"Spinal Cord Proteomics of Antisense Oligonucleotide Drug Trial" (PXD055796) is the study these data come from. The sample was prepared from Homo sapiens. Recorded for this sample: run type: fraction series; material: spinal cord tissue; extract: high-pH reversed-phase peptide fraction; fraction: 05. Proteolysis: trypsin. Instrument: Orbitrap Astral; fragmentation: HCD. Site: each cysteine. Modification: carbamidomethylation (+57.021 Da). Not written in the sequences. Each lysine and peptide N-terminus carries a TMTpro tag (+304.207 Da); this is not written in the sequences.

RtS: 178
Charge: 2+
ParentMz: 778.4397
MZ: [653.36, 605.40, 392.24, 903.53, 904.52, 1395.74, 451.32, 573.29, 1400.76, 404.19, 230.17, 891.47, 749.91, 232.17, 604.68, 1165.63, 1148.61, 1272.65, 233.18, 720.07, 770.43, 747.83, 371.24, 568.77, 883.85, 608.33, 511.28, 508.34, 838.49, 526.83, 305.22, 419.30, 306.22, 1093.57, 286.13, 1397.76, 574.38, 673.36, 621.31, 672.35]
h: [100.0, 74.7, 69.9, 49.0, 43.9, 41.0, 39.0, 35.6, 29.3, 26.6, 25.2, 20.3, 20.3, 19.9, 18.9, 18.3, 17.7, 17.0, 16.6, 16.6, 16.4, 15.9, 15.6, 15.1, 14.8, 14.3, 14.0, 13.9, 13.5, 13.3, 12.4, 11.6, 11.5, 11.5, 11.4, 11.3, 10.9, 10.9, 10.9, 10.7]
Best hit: SFNPNSPGK
Confidence: 0.98
Next best: none
Formula: C57[13C]14H112N14[15N]4O20; Calculated mass: 1554.8651 Da; Explained intensity: 36%; Source protein: Serum paraoxonase/arylesterase 1 (PON1, P27169); Position in protein: 76-84; Observed mass: 1554.865 Da; Residues the ladder does not order: F2-N3, P4-S6
Peak labels:
  392.24 b1
  451.32 y1
  508.34 y2
  605.40 y3
  653.36 b3
  903.53 y6